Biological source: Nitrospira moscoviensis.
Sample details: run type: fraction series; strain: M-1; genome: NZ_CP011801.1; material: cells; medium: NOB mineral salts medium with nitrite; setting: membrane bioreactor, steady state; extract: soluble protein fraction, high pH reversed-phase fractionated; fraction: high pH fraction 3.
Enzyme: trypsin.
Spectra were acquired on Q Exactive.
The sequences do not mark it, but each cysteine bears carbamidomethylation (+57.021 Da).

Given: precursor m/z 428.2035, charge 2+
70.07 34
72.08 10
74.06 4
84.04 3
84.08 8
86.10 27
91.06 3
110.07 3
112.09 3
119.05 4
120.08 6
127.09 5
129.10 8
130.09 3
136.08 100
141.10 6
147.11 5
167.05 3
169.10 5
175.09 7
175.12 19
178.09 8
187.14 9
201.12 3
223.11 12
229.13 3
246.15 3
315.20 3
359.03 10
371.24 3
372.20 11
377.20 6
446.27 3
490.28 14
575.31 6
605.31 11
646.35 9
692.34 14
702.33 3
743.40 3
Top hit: YSDLMAR 99%
Chemical formula: C36H58N10O12S; Calculated mass: 854.3956 Da; Error: -3.7 ppm; Bonds covered: 6 of 6; From protein: Lipopolysaccharide core biosynthesis glycosyltransferase KdtX (kdtX, A0A0K2GG56); Protein's organism: Nitrospira moscoviensis; Residues the ladder does not order: none
Peak labels:
70.07 34 ?
72.08 10 ?
74.06 4 ?
84.04 3 ?
84.08 8 ?
86.10 27 imm(L/I)
91.06 3 ?
110.07 3 ?
112.09 3 imm(R-NH3)
119.05 4 ?
120.08 6 ?
127.09 5 ?
129.10 8 ?
130.09 3 ?
136.08 100 imm(Y)
141.10 6 ?
147.11 5 ?
167.05 3 ?
169.10 5 ?
175.09 7 ?
175.12 19 y1
178.09 8 ?
187.14 9 ?
201.12 3 ?
223.11 12 a2
229.13 3 y2-NH3
246.15 3 y2
315.20 3 ?
359.03 10 ?
371.24 3 ?
372.20 11 ?
377.20 6 y3
446.27 3 ?
490.28 14 y4
575.31 6 ?
605.31 11 y5
646.35 9 ?
692.34 14 y6
702.33 3 ?
743.40 3 ?